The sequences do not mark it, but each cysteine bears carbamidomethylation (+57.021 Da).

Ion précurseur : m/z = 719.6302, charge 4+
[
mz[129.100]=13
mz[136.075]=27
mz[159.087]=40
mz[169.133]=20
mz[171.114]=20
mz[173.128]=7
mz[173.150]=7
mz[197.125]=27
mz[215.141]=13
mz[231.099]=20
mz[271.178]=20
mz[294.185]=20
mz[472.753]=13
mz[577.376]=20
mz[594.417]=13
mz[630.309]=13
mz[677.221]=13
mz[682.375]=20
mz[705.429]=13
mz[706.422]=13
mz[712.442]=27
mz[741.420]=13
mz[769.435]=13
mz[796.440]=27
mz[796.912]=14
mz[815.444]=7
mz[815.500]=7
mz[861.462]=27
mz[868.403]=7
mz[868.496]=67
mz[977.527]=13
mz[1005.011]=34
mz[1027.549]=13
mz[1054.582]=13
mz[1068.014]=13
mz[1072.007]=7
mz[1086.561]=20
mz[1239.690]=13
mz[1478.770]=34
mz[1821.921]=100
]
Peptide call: VPPVAIQYWTELDENSTFRDLILR 90%
Modified residues: none; Mass error: +0.0 ppm; Share of listed intensity explained: 58%; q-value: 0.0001; Measured neutral mass: 2874.492 Da; Order not shown by the fragments: V1-P2, V4-I6, T10-E11, E14-R24
Peak labels:
136.075: immonium Y
169.133: a2
171.114: internal VA
197.125: b2
231.099: internal TE
271.178: y2-NH3
294.185: b3
577.376: b6
682.375: y11++
705.429: b7
796.440: y13++
861.462: y21+++
868.496: b8
1054.582: b9
1478.770: y12
1821.921: y15

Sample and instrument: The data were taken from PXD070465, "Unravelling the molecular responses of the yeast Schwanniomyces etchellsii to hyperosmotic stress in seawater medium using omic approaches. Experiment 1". Schwanniomyces etchellsii was grown in freshwater-based (YPD) or seawater-based (SW-YPD) medium and sampled at different growth stages. Proteomes were compared to find molecular features behind its halotolerance. Recorded for this sample: organism: Schwanniomyces etchellsii; strain: CECT 11406; material: yeast cells. The digesting enzyme was trypsin. For these measurements the instrument was TripleTOF 6600+.